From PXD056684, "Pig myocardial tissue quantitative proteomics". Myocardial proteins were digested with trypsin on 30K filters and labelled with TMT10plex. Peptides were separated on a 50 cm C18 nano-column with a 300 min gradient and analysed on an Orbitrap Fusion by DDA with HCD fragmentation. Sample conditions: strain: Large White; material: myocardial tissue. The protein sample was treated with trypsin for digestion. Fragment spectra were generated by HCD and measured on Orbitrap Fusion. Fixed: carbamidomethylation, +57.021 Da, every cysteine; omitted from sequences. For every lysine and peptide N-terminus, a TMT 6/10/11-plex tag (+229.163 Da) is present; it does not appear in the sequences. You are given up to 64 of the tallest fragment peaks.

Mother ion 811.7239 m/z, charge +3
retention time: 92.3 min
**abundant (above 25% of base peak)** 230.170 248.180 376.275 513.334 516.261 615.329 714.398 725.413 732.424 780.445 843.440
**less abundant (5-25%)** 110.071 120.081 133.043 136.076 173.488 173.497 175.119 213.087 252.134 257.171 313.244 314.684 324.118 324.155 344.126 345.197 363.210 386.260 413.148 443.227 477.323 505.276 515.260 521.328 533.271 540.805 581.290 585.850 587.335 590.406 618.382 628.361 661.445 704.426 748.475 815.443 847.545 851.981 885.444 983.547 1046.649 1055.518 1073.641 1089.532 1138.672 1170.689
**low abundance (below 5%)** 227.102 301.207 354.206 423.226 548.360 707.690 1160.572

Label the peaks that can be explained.
Imm-H at 110.071 | Imm-F at 120.081 | Imm-C(cam) at 133.043 | internal-PD at 213.087 | internal-EP at 227.102 | cleaved tag at 230.170 | y2^2 at 257.171 | y3^2 at 314.684 | internal-PDM at 344.126 | b1 at 345.197 | y4-H2O^2 at 354.206 | y4^2 at 363.210 | y1 at 376.275 | y5^2 at 443.227 | y2 at 513.334 | b3 at 516.261 | a4 at 587.335 | b4 at 615.329 | y3 at 628.361 | b5 at 714.398 | y4 at 725.413 | a6 at 815.443 | b6 at 843.440 | y5 at 885.444 | b8 at 1055.518 | y7 at 1089.532 | y8 at 1160.572

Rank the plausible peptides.
DGNVVEPDMSAGFCPDHK
P(correct): 0.99
Lower-ranked matches: none in contention

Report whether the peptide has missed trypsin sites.
It has none.

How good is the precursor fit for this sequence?
The calculated m/z comes out at 811.7242, for an error of -0.3 ppm.